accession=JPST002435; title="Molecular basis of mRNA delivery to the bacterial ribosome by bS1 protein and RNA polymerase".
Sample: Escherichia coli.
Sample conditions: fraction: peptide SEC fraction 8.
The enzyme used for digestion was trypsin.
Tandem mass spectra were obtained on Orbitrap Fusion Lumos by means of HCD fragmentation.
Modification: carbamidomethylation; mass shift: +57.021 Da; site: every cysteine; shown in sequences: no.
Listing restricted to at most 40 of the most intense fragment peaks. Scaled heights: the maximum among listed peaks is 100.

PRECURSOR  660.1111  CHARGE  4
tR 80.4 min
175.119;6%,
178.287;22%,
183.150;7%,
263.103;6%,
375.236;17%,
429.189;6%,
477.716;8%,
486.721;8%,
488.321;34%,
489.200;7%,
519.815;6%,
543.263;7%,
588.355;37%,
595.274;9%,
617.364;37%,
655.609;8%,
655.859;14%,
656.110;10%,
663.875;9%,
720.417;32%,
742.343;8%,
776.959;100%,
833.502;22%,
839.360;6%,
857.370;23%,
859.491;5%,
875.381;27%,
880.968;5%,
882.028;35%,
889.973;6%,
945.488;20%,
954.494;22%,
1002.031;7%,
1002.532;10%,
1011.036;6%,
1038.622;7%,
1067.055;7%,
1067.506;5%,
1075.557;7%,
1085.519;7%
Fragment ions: none made
Match: unidentified
Precursor neutral mass: 2636.415 Da